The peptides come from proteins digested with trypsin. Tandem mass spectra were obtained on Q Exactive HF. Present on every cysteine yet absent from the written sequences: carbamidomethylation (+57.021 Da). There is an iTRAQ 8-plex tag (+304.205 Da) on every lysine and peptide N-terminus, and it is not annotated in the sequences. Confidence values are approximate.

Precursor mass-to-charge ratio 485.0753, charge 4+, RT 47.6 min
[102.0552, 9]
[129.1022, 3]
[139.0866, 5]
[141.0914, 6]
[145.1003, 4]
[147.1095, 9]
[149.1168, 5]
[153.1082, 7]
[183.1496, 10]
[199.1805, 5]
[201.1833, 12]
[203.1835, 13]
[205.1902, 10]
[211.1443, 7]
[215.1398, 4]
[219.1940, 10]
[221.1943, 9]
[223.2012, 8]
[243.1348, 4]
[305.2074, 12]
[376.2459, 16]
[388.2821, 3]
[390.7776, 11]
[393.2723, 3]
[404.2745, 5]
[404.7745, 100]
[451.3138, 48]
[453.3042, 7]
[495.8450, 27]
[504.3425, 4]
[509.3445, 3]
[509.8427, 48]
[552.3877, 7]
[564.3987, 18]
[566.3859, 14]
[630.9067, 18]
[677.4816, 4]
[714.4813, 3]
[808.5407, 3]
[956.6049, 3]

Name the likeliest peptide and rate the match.
1. AKPLIELIK (0.99)

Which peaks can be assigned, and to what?
102.0552 immonium E; 183.1496 int(PL-CO); 211.1443 int(PL); 376.2459 b1; 404.7745 b2²⁺; 451.3138 y1; 453.3042 b3²⁺; 509.8427 b4²⁺; 564.3987 y2; 566.3859 b5²⁺; 630.9067 b6²⁺; 677.4816 y3; 808.5407 b2

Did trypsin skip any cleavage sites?
Missed sites: 0.